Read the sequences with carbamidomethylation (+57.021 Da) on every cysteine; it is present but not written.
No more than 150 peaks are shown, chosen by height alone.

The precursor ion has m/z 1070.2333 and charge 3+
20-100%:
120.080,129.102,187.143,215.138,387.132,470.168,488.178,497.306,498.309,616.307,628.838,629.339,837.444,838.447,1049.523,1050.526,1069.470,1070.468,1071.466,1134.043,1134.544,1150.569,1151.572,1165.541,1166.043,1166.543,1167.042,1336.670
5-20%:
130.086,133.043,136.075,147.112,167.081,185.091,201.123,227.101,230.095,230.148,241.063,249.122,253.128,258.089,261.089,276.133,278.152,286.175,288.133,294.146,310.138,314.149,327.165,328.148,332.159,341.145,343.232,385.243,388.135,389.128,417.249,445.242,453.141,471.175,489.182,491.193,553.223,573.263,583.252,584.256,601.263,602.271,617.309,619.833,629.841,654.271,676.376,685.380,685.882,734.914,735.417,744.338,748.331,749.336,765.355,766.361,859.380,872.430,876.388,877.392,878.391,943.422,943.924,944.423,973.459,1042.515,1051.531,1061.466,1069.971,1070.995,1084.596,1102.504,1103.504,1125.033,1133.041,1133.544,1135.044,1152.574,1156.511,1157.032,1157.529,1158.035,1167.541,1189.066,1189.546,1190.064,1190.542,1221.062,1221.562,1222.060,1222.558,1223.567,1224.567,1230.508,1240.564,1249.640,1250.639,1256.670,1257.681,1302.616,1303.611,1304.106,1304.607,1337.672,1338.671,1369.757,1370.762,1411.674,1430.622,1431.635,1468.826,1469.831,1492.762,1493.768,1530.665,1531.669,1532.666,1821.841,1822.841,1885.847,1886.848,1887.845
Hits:
- TLAVKPLSETTDLVFTGVSVTPDPQDPGPVK [confident, 99%]
Mods: none | Molecular formula: C144H234N34O48 | Calculated monoisotopic mass: 3207.6915 Da | Mass error: -4.2 ppm | Bond coverage: 15 of 30 | Protein match: Myosin light chain kinase 2, skeletal/cardiac muscle (Mylk2, Q8VCR8) | Order taken from the database: T1-L2, K5-D12, F15-T16, G17-V18, P22-D23, P24-D26, P27-G28, P29-V30
Peak labels: 120.080 immonium F | 129.102 y1-H2O | 130.086 y1-NH3 | 147.112 y1 | 187.143 a2 | 201.123 internal LS | 215.138 b2 | 249.122 internal FT | 286.175 b3 | 310.138 internal PDP | 341.145 internal DPQ | 343.232 y3 | 385.243 b4 | 497.306 y5 | 498.309 y5 M+1 | 553.223 internal PDPQD | 619.833 b12-H2O++ | 628.838 b12++ | 629.339 b12++ M+1 | 629.841 b12++ M+2 | 676.376 b13-H2O++ | 685.380 b13++ | 685.882 b13++ M+1 | 734.914 b14++ | 735.417 b14++ M+1 | 837.444 y8 | 838.447 y8 M+1 | 1049.523 y10 | 1050.526 y10 M+1 | 1051.531 y10 M+2 | 1133.544 y11-NH3 | 1150.569 y11 | 1151.572 y11 M+1 | 1152.574 y11 M+2 | 1249.640 y12 | 1250.639 y12 M+1 | 1256.670 b12 | 1257.681 b12 M+1 | 1336.670 y13 | 1337.672 y13 M+1 | 1338.671 y13 M+2 | 1369.757 b13 | 1370.762 b13 M+1 | 1468.826 b14 | 1469.831 b14 M+1 | 1492.762 y15 | 1493.768 y15 M+1
Probably co-isolated: CPETLFQPSFIGMESAGIHETTYNSIM(ox)K (3+), giving 258.089 b2 | 294.146 y2 | 387.132 b3 | 488.178 b4 | 601.263 b5 | 748.331 b6 | 876.388 b7 | 973.459 y8 | 1102.504 y9

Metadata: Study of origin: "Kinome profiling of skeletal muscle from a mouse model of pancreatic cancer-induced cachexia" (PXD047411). Sample: Mus musculus. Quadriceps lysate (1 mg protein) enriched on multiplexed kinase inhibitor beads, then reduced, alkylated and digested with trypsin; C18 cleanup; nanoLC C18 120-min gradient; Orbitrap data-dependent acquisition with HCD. Conditions of this sample: strain: C57BL/6J; material: quadriceps muscle; extract: multiplexed kinase inhibitor bead enrichment. enzyme=trypsin. How were the spectra acquired? On Q Exactive HF, using HCD.